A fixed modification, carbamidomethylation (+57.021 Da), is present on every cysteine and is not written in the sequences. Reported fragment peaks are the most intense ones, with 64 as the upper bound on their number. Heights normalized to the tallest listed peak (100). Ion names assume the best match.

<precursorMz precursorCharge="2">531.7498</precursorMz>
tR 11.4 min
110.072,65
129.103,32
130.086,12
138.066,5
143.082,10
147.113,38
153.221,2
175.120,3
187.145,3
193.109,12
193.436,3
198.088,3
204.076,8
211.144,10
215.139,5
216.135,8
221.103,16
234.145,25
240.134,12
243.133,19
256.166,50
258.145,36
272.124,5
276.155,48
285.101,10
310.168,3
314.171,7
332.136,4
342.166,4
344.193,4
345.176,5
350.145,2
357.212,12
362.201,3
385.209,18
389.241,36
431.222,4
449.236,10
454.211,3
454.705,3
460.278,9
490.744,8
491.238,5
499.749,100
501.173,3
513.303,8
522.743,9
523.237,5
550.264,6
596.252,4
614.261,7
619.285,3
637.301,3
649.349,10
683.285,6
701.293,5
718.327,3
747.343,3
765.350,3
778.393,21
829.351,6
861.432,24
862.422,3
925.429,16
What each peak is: 147.11 (y1+ +K), 234.15 (y2+ +S), 362.20 (y3+ +Q), 449.24 (y4+ +S), 649.35 (y6+ +SL), 778.39 (y7+ +E), 925.43 (y8+ +M(+15.99)), 285.10 (b2+ +HM(+15.99)), 501.17 (b4+ +ES), 614.26 (b5+ +L), 701.29 (b6+ +S), 829.35 (b7+ +Q), 129.10 (y1-H2O+), 130.09 (y1-NH3+), 216.14 (y2-H2O+), 344.19 (y3-H2O+), 345.18 (y3-NH3+), 431.22 (y4-H2O+), 861.43 (y8-CH4SO+), 454.21 (y8-H2O++), 454.71 (y8-NH3++), 221.10 (b2-CH4SO+), 350.15 (b3-CH4SO+), 550.26 (b5-CH4SO+), 596.25 (b5-H2O+), 683.29 (b6-H2O+), 765.35 (b7-CH4SO+), 499.75 (p-CH4SO++), 522.74 (p-H2O++), 523.24 (p-NH3++), 110.07 (immonium H)
Assignment: HM(+15.99)ESLSQSK (confident)
Molecular formula: C42H71N13O17S
Monoisotopic mass: 1061.4812 Da
Mass error: +3.7 ppm
Share of listed intensity explained: 56%
Source protein: Enhancer of mRNA-decapping protein 3 (EDC3, Q96F86)
Residues: 145-153
Organism: Homo sapiens
Observed mass: 1061.485 Da
Order taken from the database: none

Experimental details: The specimen is from Homo sapiens. Digestion protease: trypsin. The mass spectrometer used was Q Exactive, with HCD as the fragmentation method.